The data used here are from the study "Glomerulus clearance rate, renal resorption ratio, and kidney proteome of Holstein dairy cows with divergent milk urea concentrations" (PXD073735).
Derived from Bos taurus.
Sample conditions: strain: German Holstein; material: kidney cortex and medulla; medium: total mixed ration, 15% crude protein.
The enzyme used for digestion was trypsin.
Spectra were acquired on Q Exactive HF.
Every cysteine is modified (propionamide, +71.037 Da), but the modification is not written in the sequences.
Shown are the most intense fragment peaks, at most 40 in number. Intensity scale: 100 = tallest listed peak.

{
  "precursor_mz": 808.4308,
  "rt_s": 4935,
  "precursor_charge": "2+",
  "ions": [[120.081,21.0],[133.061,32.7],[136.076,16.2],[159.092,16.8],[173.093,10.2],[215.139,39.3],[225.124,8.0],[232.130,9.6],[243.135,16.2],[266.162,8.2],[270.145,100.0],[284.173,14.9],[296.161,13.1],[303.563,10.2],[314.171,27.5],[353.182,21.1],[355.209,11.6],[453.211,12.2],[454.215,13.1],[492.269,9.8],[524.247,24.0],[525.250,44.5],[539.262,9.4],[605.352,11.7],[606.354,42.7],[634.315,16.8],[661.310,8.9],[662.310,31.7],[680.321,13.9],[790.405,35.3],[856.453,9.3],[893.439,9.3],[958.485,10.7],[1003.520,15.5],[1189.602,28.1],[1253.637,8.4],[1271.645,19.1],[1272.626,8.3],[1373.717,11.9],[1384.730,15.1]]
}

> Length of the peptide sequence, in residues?
13 amino acid residues.

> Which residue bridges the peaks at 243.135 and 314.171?
Taking the difference yields 71.036, in agreement with alanine (A), residue mass 71.037.

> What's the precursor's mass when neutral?
1614.847 Da, i.e. (m/z − 1.00728) × 2.

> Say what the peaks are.
133.06 → y1 +N
232.13 → y2 +V
856.45 → y7
1003.52 → y8 +F
1189.60 → y9 +W
1373.72 → y11 +AL
243.14 → b2 +EI
314.17 → b3 +A
1271.65 → b10
1384.73 → b11 +L
225.12 → b2-H2O
296.16 → b3-H2O
1253.64 → b10-H2O
215.14 → a2
120.08 → imm(F)
159.09 → imm(W)

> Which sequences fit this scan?
EIALWFRPEELVN
Estimated confidence: confident
Next best: nothing close